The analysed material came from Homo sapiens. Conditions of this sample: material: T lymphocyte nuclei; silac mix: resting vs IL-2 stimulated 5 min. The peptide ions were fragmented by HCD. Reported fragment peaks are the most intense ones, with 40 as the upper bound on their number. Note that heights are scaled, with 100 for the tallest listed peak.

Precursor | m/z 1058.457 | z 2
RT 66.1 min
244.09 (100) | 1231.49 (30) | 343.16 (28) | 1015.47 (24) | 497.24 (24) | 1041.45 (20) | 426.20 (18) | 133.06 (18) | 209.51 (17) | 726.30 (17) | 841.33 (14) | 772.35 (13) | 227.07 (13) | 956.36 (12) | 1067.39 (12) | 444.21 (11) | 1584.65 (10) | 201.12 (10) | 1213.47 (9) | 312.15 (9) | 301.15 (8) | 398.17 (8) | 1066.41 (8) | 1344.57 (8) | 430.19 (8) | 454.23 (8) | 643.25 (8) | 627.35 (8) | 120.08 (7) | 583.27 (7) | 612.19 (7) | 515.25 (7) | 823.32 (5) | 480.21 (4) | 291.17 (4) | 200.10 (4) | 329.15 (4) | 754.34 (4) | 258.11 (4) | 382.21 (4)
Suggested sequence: DQVTAQEIFQDN(deam)HEDGPTA
Confidence: 99%
Close rivals: none
Chemical formula: C88H130N24O37
Monoisotopic mass: 2114.9029 Da
Matched intensity: 77%
Backbone bonds with an ion: 9 of 18
From protein: X-ray repair cross-complementing protein 5 (XRCC5, P13010)
Protein positions: 546-564
Measured neutral mass: 2114.899 Da
Order taken from the database: D1-Q2, Q6-E7, F9-Q10, H13-A19
Ion assignments: 120.08 = imm F, 200.10 = AQ internal, 201.12 = VT internal, 227.07 = b2-NH3, 244.09 = b2, 258.11 = QE internal, 301.15 = TAQ internal, 329.15 = AQE internal, 343.16 = b3, 426.20 = b4-H2O, 430.19 = TAQE internal, 444.21 = b4, 497.24 = b5-H2O, 515.25 = b5, 726.30 = y7, 754.34 = b7-H2O, 772.35 = b7, 823.32 = y8-H2O, 841.33 = y8, 956.36 = y9, 1015.47 = b9-NH3, 1066.41 = y10-H2O, 1067.39 = y10-NH3, 1213.47 = y11-H2O, 1231.49 = y11, 1344.57 = y12, 1584.65 = y14-NH3